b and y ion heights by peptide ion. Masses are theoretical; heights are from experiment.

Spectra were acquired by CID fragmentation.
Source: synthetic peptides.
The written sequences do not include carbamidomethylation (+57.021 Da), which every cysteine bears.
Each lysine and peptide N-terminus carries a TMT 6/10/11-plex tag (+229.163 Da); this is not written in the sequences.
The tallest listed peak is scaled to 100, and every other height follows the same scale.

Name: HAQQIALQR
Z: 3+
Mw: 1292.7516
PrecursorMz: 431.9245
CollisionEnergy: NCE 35
masses: [347.695, 487.299, 404.237, 283.666, 600.383, 416.262, 566.325, 728.441, 367.229, 438.266, 694.383, 439.756, 303.178, 175.119, 496.298, 219.637, 300.695, 364.724, 464.272, 184.118, 560.327]
heights: [100, 83, 46, 37, 33, 26, 21, 18, 16, 11, 10, 9, 8, 4, 3, 2, 2, 2, 2, 1, 1]
assignment: ["b4++", "y4+", "b5++", "b3++", "y5+", "y3+", "b3+", "y6+", "b1+", "b2+", "b4+", "b6++", "y2+", "y1+", "b7++", "b2++", "y5++", "y6++", "y8++", "b1++", "b8++"]

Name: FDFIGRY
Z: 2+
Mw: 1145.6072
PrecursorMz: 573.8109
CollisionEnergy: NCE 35
masses: [492.266, 655.356, 483.274, 508.288, 752.418, 639.334, 770.383, 809.440, 377.239, 395.204]
heights: [100, 19, 12, 7, 7, 5, 3, 3, 1, 1]
assignment: ["b2+", "y5+", "b6++", "y4+", "b4+", "b3+", "y6+", "b5+", "b1+", "y3+"]

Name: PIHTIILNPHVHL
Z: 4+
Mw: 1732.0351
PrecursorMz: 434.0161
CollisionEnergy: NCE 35
masses: [301.674, 534.654, 440.307, 368.229, 396.252, 289.187, 602.341, 339.710, 471.780, 566.358, 452.795, 578.846, 509.337, 488.968, 505.288, 269.161, 415.238, 577.366, 716.384, 132.102, 386.233, 455.945, 732.948, 829.468, 358.696, 683.414, 942.552, 253.148, 277.161, 327.223, 352.550]
heights: [100, 81, 71, 68, 68, 42, 42, 39, 32, 32, 29, 26, 23, 16, 16, 13, 13, 13, 13, 10, 10, 10, 10, 10, 6, 6, 6, 3, 3, 3, 3]
assignment: ["y5++", "b12+++", "b2+", "y3+", "b5++", "b3++", "y5+", "b4++", "y8++", "b8++", "b6++", "y10++", "b7++", "b11+++", "y4+", "y2+", "y7++", "b3+", "y6+", "y1+", "y10+++", "b10+++", "b11++", "y7+", "y6++", "b10++", "y8+", "y4++", "y7+++", "b1+", "y9+++"]

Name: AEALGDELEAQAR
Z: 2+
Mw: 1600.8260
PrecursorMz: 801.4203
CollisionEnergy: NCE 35
masses: [786.419, 816.421, 988.469, 1157.589, 445.252, 915.462, 614.371, 430.250, 501.287, 1172.591, 687.378, 1301.633, 1101.553, 301.207, 1028.546, 671.393, 1427.722, 931.448, 1228.626, 1356.684, 586.799, 574.294, 374.215, 651.320, 246.156, 344.193, 494.738]
heights: [100, 74, 49, 43, 41, 41, 39, 38, 34, 34, 33, 30, 26, 23, 19, 16, 15, 13, 13, 9, 8, 5, 4, 3, 1, 1, 1]
assignment: ["b6+", "y7+", "y9+", "b9+", "y4+", "b7+", "b4+", "b2+", "b3+", "y11+", "y6+", "y12+", "y10+", "b1+", "b8+", "b5+", "b12+", "y8+", "b10+", "b11+", "y11++", "y5+", "y3+", "y12++", "y2+", "y6++", "y9++"]

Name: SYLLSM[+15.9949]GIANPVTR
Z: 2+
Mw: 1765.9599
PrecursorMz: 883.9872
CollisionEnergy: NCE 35
masses: [706.434, 593.350, 657.368, 997.523, 1061.541, 1110.607, 472.288, 480.266, 793.466, 827.473, 1174.625, 1295.687]
heights: [100, 67, 67, 67, 67, 67, 33, 33, 33, 33, 33, 33]
assignment: ["b4+", "b3+", "y6+", "b7+", "y10+", "b8+", "y4+", "b2+", "b5+", "y8+", "y11+", "b10+"]

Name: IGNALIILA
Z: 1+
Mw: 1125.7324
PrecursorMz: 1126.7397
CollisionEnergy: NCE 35
masses: [924.608, 1037.692, 811.524, 698.440, 585.356, 514.319, 343.254, 400.276]
heights: [100, 84, 78, 42, 14, 5, 1, 1]
assignment: ["b7+", "b8+", "b6+", "b5+", "b4+", "b3+", "b1+", "b2+"]

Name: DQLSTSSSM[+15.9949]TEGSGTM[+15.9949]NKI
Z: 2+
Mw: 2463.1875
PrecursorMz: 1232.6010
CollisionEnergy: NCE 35
masses: [1052.561, 1182.551, 1167.054, 586.340, 1412.641, 473.256, 774.419, 861.452, 908.507]
heights: [100, 100, 75, 50, 50, 25, 25, 25, 25]
assignment: ["y8+", "b9+", "b18++", "b3+", "b11+", "b2+", "b5+", "b6+", "y6+"]

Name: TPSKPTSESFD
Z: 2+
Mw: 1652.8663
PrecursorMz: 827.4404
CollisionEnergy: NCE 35
masses: [1323.663, 643.871, 760.922, 687.387, 331.218, 872.561, 782.320, 579.350, 662.335, 535.834, 1139.578, 515.303, 570.293, 1226.610, 485.310, 1070.661, 584.220, 1157.693, 1286.736, 428.271, 497.188]
heights: [100, 89, 83, 72, 44, 32, 29, 18, 16, 15, 8, 5, 5, 5, 3, 3, 2, 2, 2, 1, 1]
assignment: ["y10+", "b8++", "b10++", "b9++", "b1+", "b4+", "y7+", "b7++", "y10++", "b6++", "y8+", "b3+", "y8++", "y9+", "b5++", "b6+", "y5+", "b7+", "b8+", "b2+", "y4+"]

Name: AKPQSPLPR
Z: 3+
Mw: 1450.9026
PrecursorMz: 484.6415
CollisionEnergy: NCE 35
masses: [590.876, 576.359, 329.736, 442.292, 794.452, 639.403, 569.341, 175.119, 301.207, 272.172, 534.334, 658.465, 378.263, 397.730, 385.256]
heights: [100, 79, 70, 61, 48, 24, 21, 15, 15, 12, 12, 12, 6, 6, 3]
assignment: ["b7++", "y8++", "b2++", "b4++", "y7+", "b8++", "y5+", "y1+", "b1+", "y2+", "b6++", "b2+", "b3++", "y7++", "y3+"]

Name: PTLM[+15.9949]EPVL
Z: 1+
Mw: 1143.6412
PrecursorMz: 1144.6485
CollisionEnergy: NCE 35
masses: [817.433, 1013.554, 541.355, 688.390, 428.271, 914.485, 818.433]
heights: [100, 73, 27, 19, 11, 10, 4]
assignment: ["b5+", "b7+", "b3+", "b4+", "b2+", "b6+", "y7+"]

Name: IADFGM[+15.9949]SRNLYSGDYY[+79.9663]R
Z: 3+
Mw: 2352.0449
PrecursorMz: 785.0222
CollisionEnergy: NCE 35
masses: [753.260, 529.318, 757.387, 912.874, 737.312, 886.927, 581.212, 840.292, 1003.356, 733.408, 676.387, 1005.906, 343.254, 619.313, 968.459, 1089.974, 675.856, 693.796, 800.903, 1116.440, 1230.483, 414.291, 562.292, 696.239, 829.414, 970.388, 418.149, 502.181, 839.340, 558.724, 967.476, 810.829]
heights: [100, 94, 94, 85, 76, 75, 62, 20, 17, 15, 13, 10, 8, 8, 8, 8, 7, 7, 7, 7, 6, 5, 5, 4, 4, 4, 3, 3, 3, 2, 2, 1]
assignment: ["y5+", "b3+", "b11++", "y14++", "y11++", "b14++", "y3+", "y6+", "y7+", "b5+", "b4+", "y16++", "b1+", "b9++", "b15++", "b16++", "b10++", "y10++", "b12++", "y8+", "y9+", "b2+", "b8++", "y4+", "b13++", "y15++", "y2+", "y7++", "y13++", "y8++", "b7+", "y12++"]

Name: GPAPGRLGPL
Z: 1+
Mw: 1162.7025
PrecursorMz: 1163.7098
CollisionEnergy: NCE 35
masses: [765.457, 455.282, 709.436, 877.525, 1032.615, 935.562, 878.541, 609.356, 555.361, 780.473, 384.244, 552.334, 612.383]
heights: [100, 74, 72, 52, 45, 39, 31, 16, 9, 9, 4, 4, 2]
assignment: ["b6+", "b3+", "y7+", "y9+", "b9+", "b8+", "b7+", "b5+", "y5+", "y8+", "b2+", "b4+", "y6+"]

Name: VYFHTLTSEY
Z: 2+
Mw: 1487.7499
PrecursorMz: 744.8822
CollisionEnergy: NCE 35
masses: [654.345, 546.308, 439.242, 776.429, 580.767, 990.561, 495.784, 639.370, 877.477, 589.824, 492.302, 713.335, 1091.609, 499.203, 612.288, 850.394, 329.239, 398.156, 425.701, 1160.526, 311.124, 997.463]
heights: [100, 69, 49, 41, 37, 35, 31, 29, 27, 20, 10, 10, 10, 8, 8, 8, 4, 4, 4, 4, 2, 2]
assignment: ["b9++", "b7++", "b5++", "b4+", "y9++", "b6+", "b6++", "b3+", "b5+", "b8++", "b2+", "y6+", "b7+", "y4+", "y5+", "y7+", "b1+", "y3+", "y7++", "y9+", "y2+", "y8+"]

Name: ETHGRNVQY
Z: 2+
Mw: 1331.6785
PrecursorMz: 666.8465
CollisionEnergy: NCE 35
masses: [576.310, 512.280, 462.746, 974.480, 359.213, 736.374, 460.260, 873.433, 597.319, 405.725, 523.251, 487.744, 654.341, 810.442, 1023.553, 437.220, 310.140, 368.690, 924.485, 679.352]
heights: [100, 47, 34, 28, 25, 20, 18, 18, 15, 11, 10, 6, 6, 6, 6, 5, 3, 3, 3, 1]
assignment: ["b8++", "b7++", "b6++", "y8+", "b1+", "y6+", "b2+", "y7+", "b3+", "b5++", "y4+", "y8++", "b4+", "b5+", "b7+", "y7++", "y2+", "y6++", "b6+", "y5+"]